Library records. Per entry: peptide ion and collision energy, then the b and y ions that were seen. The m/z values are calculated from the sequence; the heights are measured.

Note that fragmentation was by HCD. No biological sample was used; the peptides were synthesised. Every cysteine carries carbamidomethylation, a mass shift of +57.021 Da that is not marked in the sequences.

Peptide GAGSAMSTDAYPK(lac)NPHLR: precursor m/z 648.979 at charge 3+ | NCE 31
x=129.07 y=31.4 = b2
x=175.12 y=100.0 = y1
x=261.66 y=4.3 = y4 2+
x=273.12 y=17.8 = b4
x=288.20 y=7.7 = y2
x=344.16 y=9.7 = b5
x=425.26 y=1.9 = y3
x=467.27 y=60.1 = y7 2+
x=475.20 y=4.4 = b6
x=522.31 y=28.5 = y4
x=548.80 y=5.4 = y8 2+
x=562.23 y=0.9 = b7
x=636.36 y=17.9 = y5
x=641.83 y=1.7 = y10 2+
x=735.87 y=2.3 = y12 2+
x=801.39 y=3.6 = y13 2+
x=829.37 y=1.6 = b16 2+
x=836.47 y=10.0 = y6
x=836.91 y=1.6 = y14 2+
x=880.43 y=0.9 = y15 2+
x=933.53 y=88.5 = y7
x=1012.40 y=5.8 = b11
x=1096.59 y=18.4 = y8
x=1167.63 y=3.1 = y9
x=1383.70 y=1.7 = y11
x=1470.73 y=0.6 = y12

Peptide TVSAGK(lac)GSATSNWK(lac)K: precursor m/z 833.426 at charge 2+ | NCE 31
x=147.11 y=25.8 = y1
x=201.12 y=55.8 = b2
x=288.16 y=24.6 = b3
x=347.23 y=32.5 = y2
x=359.19 y=5.0 = b4
x=416.21 y=18.4 = b5
x=497.25 y=6.8 = y8 2+
x=533.31 y=13.3 = y3
x=616.33 y=7.2 = b6
x=625.82 y=1.4 = y10 2+
x=647.35 y=8.9 = y4
x=660.31 y=0.7 = b13 2+
x=733.37 y=9.0 = y13 2+
x=734.38 y=20.8 = y5
x=835.43 y=17.2 = y6
x=906.47 y=11.1 = y7
x=932.47 y=0.8 = b10
x=993.50 y=14.7 = y8
x=1019.50 y=0.5 = b11
x=1050.52 y=100.0 = y9
x=1250.64 y=8.2 = y10
x=1307.66 y=30.0 = y11
x=1378.70 y=10.7 = y12
x=1465.73 y=17.8 = y13

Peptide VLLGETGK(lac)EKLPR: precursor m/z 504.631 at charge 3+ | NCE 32
x=175.12 y=17.6 = y1
x=213.16 y=56.5 = b2
x=272.17 y=30.8 = y2
x=326.24 y=1.2 = b3
x=383.27 y=1.7 = b4
x=385.26 y=9.5 = y3
x=421.76 y=1.1 = y6 2+
x=450.27 y=7.4 = y7 2+
x=500.27 y=2.7 = b9 2+
x=500.79 y=37.5 = y8 2+
x=513.35 y=11.5 = y4
x=564.32 y=0.1 = b10 2+
x=565.31 y=11.7 = y9 2+
x=593.82 y=81.8 = y10 2+
x=642.39 y=11.8 = y5
x=650.37 y=100.0 = y11 2+
x=669.39 y=1.3 = b12 2+
x=706.91 y=13.6 = y12 2+
x=842.51 y=1.5 = y6
x=899.53 y=10.4 = y7
x=1000.58 y=14.1 = y8
x=1129.62 y=1.0 = y9
x=1186.64 y=5.5 = y10

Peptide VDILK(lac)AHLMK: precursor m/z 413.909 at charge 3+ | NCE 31
x=147.11 y=55.8 = y1
x=215.10 y=53.9 = b2
x=264.65 y=1.2 = y4 2+
x=278.15 y=30.9 = y2
x=321.20 y=85.3 = b5 2+
x=328.19 y=11.5 = b3
x=391.24 y=25.1 = y3
x=400.23 y=35.8 = y6 2+
x=425.25 y=7.6 = b7 2+
x=456.77 y=98.0 = y7 2+
x=513.31 y=27.4 = y8 2+
x=528.30 y=22.4 = y4
x=570.83 y=47.9 = y9 2+
x=599.33 y=71.8 = y5
x=641.39 y=90.9 = b5
x=799.45 y=100.0 = y6
x=849.48 y=0.3 = b7
x=912.53 y=90.8 = y7
x=962.57 y=0.4 = b8

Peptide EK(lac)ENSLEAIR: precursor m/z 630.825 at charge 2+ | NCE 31
x=175.12 y=100.0 = y1
x=288.20 y=30.9 = y2
x=330.17 y=24.6 = b2
x=359.24 y=33.6 = y3
x=387.19 y=7.8 = b6 2+
x=466.25 y=5.3 = y8 2+
x=488.28 y=36.1 = y4
x=566.30 y=13.1 = y9 2+
x=573.25 y=5.4 = b4
x=601.37 y=29.4 = y5
x=688.40 y=43.4 = y6
x=802.44 y=55.0 = y7
x=931.48 y=75.9 = y8
x=1131.60 y=0.3 = y9

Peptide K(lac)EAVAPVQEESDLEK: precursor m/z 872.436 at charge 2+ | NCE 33
x=147.11 y=6.2 = y1
x=276.16 y=2.1 = y2
x=330.17 y=37.4 = b2
x=389.24 y=2.0 = y3
x=401.20 y=99.4 = b3
x=500.27 y=12.6 = b4
x=504.27 y=4.0 = y4
x=571.31 y=7.4 = b5
x=587.29 y=4.2 = y10 2+
x=591.30 y=11.4 = y5
x=622.80 y=3.2 = y11 2+
x=720.34 y=9.3 = y6
x=849.38 y=9.4 = y7
x=977.44 y=9.0 = y8
x=1076.51 y=4.7 = y9
x=1173.56 y=100.0 = y10
x=1244.60 y=57.8 = y11
x=1343.67 y=16.0 = y12
x=1414.71 y=19.8 = y13
x=1543.75 y=2.5 = y14

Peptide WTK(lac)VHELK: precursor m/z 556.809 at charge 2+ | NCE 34
x=147.11 y=48.6 = y1
x=260.20 y=37.8 = y2
x=288.13 y=11.4 = b2
x=362.69 y=1.7 = b5 2+
x=389.24 y=18.7 = y3
x=413.25 y=9.4 = y6 2+
x=427.21 y=4.4 = b6 2+
x=463.77 y=14.2 = y7 2+
x=488.25 y=10.7 = b3
x=526.30 y=59.2 = y4
x=587.32 y=3.6 = b4
x=625.37 y=46.2 = y5
x=724.38 y=12.1 = b5
x=825.48 y=79.1 = y6
x=853.42 y=14.4 = b6
x=926.53 y=100.0 = y7
x=966.50 y=7.5 = b7

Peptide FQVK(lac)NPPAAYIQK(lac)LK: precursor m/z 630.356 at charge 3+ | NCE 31
x=147.11 y=54.6 = y1
x=260.20 y=19.5 = y2
x=276.13 y=77.4 = b2
x=288.16 y=9.1 = b4 2+
x=294.69 y=2.1 = y4 2+
x=345.18 y=30.9 = b5 2+
x=393.71 y=17.4 = b6 2+
x=432.76 y=2.3 = y6 2+
x=442.24 y=12.2 = b7 2+
x=460.31 y=43.9 = y3
x=468.28 y=12.7 = y7 2+
x=477.76 y=11.1 = b8 2+
x=503.80 y=0.6 = y8 2+
x=513.27 y=10.4 = b9 2+
x=552.33 y=32.5 = y9 2+
x=575.32 y=31.7 = b4
x=588.37 y=71.8 = y4
x=600.85 y=100.0 = y10 2+
x=651.35 y=17.6 = b11 2+
x=689.36 y=88.9 = b5
x=701.46 y=70.1 = y5
x=786.41 y=29.0 = b6
x=864.52 y=52.8 = y6
x=935.56 y=42.1 = y7
x=954.50 y=25.6 = b8
x=1006.59 y=27.4 = y8
x=1025.54 y=15.9 = b9
x=1103.65 y=49.7 = y9
x=1188.60 y=4.7 = b10
x=1200.70 y=8.9 = y10
x=1314.74 y=6.6 = y11

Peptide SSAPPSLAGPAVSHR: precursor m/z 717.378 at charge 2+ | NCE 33
x=175.12 y=22.2 = y1
x=246.11 y=5.1 = b3
x=399.21 y=9.6 = y3
x=527.25 y=100.0 = b6
x=594.83 y=28.4 = y12 2+
x=630.35 y=90.6 = y13 2+
x=666.37 y=8.7 = y6
x=723.39 y=12.2 = y7
x=794.43 y=22.4 = y8
x=1091.60 y=14.5 = y11

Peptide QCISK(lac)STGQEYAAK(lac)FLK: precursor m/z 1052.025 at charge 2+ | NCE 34
x=147.11 y=90.9 = y1
x=260.20 y=67.6 = y2
x=407.27 y=85.1 = y3
x=607.38 y=100.0 = y4
x=678.42 y=74.0 = y5
x=749.46 y=79.3 = y6
x=912.52 y=44.7 = y7
x=1041.56 y=36.2 = y8
x=1226.64 y=75.5 = y10
x=1327.69 y=54.6 = y11
x=1414.72 y=74.5 = y12
x=1701.87 y=22.1 = y14

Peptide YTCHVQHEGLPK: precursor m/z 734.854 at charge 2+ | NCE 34
x=147.11 y=16.1 = y1
x=244.17 y=100.0 = y2
x=414.27 y=12.3 = y4
x=556.73 y=12.3 = b9 2+
x=602.80 y=12.1 = y10 2+
x=680.37 y=13.0 = y6
x=789.33 y=11.9 = b6
x=808.43 y=9.4 = y7
x=907.50 y=13.9 = y8
x=926.39 y=7.2 = b7
x=1044.56 y=15.2 = y9
x=1055.44 y=8.2 = b8
x=1112.46 y=21.6 = b9
x=1204.59 y=7.1 = y10
x=1225.54 y=29.7 = b10

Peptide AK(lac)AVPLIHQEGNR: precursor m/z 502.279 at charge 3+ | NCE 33
x=175.12 y=4.3 = y1
x=272.16 y=28.0 = b2
x=289.16 y=0.5 = y2
x=343.20 y=18.0 = b3
x=346.18 y=7.0 = y3
x=370.68 y=16.0 = y6 2+
x=427.22 y=13.0 = y7 2+
x=442.27 y=1.6 = b4
x=475.23 y=7.8 = y4
x=483.76 y=7.7 = y8 2+
x=532.29 y=100.0 = y9 2+
x=539.32 y=0.5 = b5
x=581.82 y=10.2 = y10 2+
x=603.28 y=21.4 = y5
x=608.84 y=0.4 = b11 2+
x=617.34 y=5.3 = y11 2+
x=652.40 y=0.8 = b6
x=740.34 y=43.5 = y6
x=765.49 y=0.4 = b7
x=853.43 y=21.0 = y7
x=966.51 y=8.8 = y8
x=1063.56 y=21.3 = y9
x=1233.67 y=0.4 = y11

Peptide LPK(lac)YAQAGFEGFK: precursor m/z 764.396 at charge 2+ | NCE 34
x=147.11 y=23.3 = y1
x=211.14 y=14.7 = b2
x=294.18 y=14.2 = y2
x=351.20 y=42.2 = y3
x=378.19 y=1.3 = y7 2+
x=411.26 y=78.5 = b3
x=451.24 y=2.0 = b8 2+
x=480.25 y=21.9 = y4
x=574.32 y=11.7 = b4
x=627.31 y=10.7 = y5
x=645.36 y=4.8 = b5
x=659.33 y=4.1 = y11 2+
x=684.34 y=35.6 = y6
x=707.85 y=73.2 = y12 2+
x=755.37 y=44.9 = y7
x=773.42 y=5.5 = b6
x=844.46 y=4.7 = b7
x=883.43 y=21.0 = y8
x=901.48 y=5.2 = b8
x=954.47 y=75.0 = y9
x=1048.55 y=2.0 = b9
x=1117.53 y=100.0 = y10
x=1177.59 y=2.0 = b10
x=1317.65 y=39.6 = y11
x=1414.70 y=6.1 = y12